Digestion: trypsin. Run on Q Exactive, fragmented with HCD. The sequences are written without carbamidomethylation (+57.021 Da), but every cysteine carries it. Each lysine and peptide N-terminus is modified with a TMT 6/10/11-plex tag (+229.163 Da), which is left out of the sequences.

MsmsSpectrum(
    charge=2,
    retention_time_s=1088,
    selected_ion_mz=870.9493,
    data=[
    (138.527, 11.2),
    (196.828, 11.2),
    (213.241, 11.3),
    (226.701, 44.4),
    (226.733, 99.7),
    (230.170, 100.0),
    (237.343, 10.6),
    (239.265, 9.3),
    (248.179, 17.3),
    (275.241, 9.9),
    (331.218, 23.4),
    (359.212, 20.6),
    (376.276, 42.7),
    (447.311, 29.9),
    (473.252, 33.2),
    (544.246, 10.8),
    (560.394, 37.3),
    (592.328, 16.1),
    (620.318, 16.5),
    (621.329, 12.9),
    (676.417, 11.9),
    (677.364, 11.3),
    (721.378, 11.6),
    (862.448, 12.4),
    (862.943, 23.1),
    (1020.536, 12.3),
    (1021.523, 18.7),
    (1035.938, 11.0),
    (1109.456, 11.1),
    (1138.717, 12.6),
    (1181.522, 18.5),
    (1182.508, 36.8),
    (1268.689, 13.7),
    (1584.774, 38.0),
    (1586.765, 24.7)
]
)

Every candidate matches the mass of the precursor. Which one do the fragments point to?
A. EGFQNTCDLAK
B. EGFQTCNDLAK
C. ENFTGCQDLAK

Choice C (ENFTGCQDLAK). Matched ions (b and y): 5 for A, 5 for B and 10 for C.

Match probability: 99%
Annotated peaks: 376.276 -> y1 | 447.311 -> y2 | 560.394 -> y3 | 1020.536 -> y7 | 1268.689 -> y9 | 359.212 -> b1 | 473.252 -> b2 | 620.318 -> b3 | 721.378 -> b4 | 1181.522 -> b8 | 331.218 -> a1 | 592.328 -> a3 | 862.448 -> precursor-NH3++ | 230.170 -> whole tag | 621.329 -> b3 isotope | 862.943 -> precursor-NH3++ isotope